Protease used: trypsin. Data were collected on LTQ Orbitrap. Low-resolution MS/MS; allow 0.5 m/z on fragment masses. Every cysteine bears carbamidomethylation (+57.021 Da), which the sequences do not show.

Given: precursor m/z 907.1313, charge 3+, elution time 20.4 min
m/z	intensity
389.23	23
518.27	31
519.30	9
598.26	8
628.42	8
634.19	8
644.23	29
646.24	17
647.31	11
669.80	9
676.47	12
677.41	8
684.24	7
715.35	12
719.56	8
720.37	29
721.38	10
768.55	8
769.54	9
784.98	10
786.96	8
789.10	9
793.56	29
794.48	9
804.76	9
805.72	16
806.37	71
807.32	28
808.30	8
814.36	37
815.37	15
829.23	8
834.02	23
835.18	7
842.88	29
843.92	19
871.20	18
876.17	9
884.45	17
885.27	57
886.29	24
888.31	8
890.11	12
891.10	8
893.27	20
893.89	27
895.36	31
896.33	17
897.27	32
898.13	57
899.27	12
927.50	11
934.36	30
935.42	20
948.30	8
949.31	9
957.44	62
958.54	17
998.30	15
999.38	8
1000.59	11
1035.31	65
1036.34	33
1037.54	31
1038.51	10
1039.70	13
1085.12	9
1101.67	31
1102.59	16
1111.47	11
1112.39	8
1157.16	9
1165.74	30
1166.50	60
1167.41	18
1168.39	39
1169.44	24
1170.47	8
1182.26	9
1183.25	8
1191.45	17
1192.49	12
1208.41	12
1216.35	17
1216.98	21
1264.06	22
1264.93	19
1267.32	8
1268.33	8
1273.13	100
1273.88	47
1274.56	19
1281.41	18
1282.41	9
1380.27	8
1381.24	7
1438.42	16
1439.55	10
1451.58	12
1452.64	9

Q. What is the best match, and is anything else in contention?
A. LKEAGVATEVIAVSCGVTQCQETLR (prob. 0.99)

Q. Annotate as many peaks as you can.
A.
| m/z | ion |
|---|---|
| 389.23 | y3 |
| 518.27 | y4 |
| 646.24 | y5 |
| 806.37 | y6 |
| 934.36 | y7 |
| 1035.31 | y8 |
| 1191.45 | y10 |
| 1438.42 | y12 |
| 769.54 | y13^2 |
| 804.76 | y14^2 |
| 598.26 | b6 |
| 793.56 | b16^2 |
| 842.88 | b17^2 |
| 957.44 | b19^2 |
| 1101.67 | b21^2 |
| 1166.50 | b22^2 |
| 1273.13 | b24^2 |
| 628.42 | y5-H2O |
| 1111.47 | b11 or y20^2 |
| 519.30 | y4 iso1 |
| 807.32 | y6 iso1 |
| 935.42 | y7 iso1 |
| 1036.34 | y8 iso1 |
| 1192.49 | y10 iso1 |
| 1439.55 | y12 iso1 |

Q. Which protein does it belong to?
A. Electron transfer flavoprotein subunit beta (GJQ57_20005, A0A7X2HQR1, Ralstonia pickettii), residues 49 to 73; number of other genes with the same peptide: 3.